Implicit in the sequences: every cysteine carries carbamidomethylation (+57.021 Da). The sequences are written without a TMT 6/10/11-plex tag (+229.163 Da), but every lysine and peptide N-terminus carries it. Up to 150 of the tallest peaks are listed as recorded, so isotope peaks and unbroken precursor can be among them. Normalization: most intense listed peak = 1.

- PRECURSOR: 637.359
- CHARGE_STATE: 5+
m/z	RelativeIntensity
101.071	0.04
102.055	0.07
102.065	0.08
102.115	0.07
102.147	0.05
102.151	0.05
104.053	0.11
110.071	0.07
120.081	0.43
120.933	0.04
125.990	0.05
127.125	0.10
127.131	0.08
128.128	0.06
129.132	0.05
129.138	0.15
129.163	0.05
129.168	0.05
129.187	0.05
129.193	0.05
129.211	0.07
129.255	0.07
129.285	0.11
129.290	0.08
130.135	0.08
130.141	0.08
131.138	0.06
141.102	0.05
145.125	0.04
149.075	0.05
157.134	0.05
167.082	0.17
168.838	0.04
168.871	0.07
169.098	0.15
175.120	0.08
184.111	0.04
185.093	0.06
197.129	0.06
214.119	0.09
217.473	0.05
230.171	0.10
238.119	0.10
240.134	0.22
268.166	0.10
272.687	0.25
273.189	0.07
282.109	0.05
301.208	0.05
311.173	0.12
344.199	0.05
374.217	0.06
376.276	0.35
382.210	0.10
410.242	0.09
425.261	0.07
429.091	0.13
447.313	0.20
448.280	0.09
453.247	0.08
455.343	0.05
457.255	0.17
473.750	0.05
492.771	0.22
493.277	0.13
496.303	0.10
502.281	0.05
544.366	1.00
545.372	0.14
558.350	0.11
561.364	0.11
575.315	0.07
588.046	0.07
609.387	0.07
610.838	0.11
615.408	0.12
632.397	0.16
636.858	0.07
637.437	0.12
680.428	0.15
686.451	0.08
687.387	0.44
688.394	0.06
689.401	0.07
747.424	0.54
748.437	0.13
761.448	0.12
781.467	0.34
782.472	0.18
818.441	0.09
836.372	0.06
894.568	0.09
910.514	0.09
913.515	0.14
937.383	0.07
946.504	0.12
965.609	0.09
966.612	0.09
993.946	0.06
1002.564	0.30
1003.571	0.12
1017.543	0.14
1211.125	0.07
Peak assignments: y1 +K at 376.28; y2 +A at 447.31; y3 +P at 544.37; y3^2+ at 272.69; y4 +A at 615.41; b1 +A at 301.21; b2 +F at 448.28; b3 +L at 561.36; b4 +A at 632.40; b5 +D at 747.42; internal AAA at 214.12; internal AAP at 240.13; internal APV at 268.17; internal AAAP at 311.17; internal PAAAA at 382.21; internal PVAAA at 410.24; internal PAAAAA at 453.25; immonium F at 120.08; whole tag at 230.17; tag reporter at 127.13; tag reporter at 127.13; tag reporter at 128.13; tag reporter at 129.13; tag reporter at 129.14; tag reporter at 130.14; tag reporter at 130.14; tag reporter at 131.14; y3^2+ 13C at 273.19; y3 13C at 545.37
ID: AFLADPSAFAAAAPVAAATTAAPAAAAAPAK
Probability: 90%
Formula: C140[13C]8H234N34[15N]2O41; Intensity explained: 42%; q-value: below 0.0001; Measured neutral mass: 3181.759 Da; Order taken from the database: P6-A27

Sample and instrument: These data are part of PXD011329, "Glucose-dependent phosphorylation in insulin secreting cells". The analysed material came from Rattus norvegicus. Sample details: strain: INS-1E; material: cell lysate; medium: Krebs-Ringer bicarbonate HEPES buffer; multiplexed conditions: high glucose 16.7 mM and low glucose 2.5 mM at 5, 30 and 60 min. The proteins were cleaved with trypsin. The mass spectrometer was LTQ Orbitrap Elite.